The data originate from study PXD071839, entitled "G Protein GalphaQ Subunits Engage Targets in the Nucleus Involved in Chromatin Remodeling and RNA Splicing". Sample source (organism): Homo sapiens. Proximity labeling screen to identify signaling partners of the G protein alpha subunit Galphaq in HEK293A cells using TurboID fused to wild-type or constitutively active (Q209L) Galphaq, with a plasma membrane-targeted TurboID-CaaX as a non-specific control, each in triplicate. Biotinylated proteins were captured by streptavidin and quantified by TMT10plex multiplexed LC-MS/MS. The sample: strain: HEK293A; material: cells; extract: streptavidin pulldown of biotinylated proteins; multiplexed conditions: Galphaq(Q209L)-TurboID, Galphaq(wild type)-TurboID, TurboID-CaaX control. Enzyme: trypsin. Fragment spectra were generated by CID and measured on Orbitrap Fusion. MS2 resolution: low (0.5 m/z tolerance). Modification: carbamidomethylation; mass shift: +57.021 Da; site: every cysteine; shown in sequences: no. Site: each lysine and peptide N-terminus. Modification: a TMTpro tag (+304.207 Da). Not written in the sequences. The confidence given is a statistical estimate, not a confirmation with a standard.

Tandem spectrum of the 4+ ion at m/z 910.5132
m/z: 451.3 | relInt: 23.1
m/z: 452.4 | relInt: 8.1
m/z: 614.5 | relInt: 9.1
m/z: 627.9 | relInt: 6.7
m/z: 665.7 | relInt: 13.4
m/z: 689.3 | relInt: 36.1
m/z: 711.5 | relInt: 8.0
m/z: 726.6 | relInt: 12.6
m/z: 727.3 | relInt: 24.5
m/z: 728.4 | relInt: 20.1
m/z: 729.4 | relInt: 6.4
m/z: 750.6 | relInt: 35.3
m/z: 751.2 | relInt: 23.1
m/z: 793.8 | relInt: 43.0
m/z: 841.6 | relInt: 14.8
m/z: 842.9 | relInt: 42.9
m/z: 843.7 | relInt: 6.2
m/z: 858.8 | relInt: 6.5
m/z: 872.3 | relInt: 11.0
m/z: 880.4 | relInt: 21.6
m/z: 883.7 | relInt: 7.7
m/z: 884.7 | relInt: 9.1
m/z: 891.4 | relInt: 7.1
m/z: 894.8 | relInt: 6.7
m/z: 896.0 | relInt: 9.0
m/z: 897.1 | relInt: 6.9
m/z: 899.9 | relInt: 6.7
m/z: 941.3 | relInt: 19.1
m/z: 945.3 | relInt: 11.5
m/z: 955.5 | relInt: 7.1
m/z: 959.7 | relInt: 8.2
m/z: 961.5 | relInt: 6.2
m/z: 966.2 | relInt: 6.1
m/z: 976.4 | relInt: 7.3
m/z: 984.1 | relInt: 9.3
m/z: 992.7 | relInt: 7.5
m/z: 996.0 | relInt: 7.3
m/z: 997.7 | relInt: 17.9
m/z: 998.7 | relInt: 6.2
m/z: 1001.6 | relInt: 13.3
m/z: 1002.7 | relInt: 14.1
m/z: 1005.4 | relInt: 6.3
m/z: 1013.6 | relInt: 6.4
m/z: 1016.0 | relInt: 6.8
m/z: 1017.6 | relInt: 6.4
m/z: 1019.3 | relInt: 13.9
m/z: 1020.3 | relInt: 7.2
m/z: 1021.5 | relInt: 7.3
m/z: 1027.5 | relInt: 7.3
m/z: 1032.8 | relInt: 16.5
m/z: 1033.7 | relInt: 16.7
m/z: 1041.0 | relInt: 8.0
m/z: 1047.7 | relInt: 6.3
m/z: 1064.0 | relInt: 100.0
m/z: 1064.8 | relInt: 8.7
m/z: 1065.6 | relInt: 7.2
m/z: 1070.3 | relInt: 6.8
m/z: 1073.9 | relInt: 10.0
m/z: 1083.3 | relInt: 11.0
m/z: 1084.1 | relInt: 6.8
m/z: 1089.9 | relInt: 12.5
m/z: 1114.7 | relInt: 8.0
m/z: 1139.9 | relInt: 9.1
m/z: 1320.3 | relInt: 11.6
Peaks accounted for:
451.3,y1 +K
614.5,y2 +Y
841.6,y4 +LN
1001.6,y5 +C
1114.7,y6 +L
884.7,b15^2
941.3,b16^2 +L
997.7,b17^2 +L
1089.9,b19^2 +AL
711.5,y3-NH3
Suggested sequence: FVAGIHGNAPVGTELLLALAEFLCLNYK [0.90]
Chemical formula: C157[13C]14H270N36[15N]4O44S
Share of listed intensity explained: 16%
Bond coverage: 9 of 27
Protein: Carboxypeptidase D (CPD, O75976)
Location: 989-1016
Measured neutral mass: 3638.024 Da
Residues the ladder does not order: F1-L15, A18-L19, A20-F22, L25-N26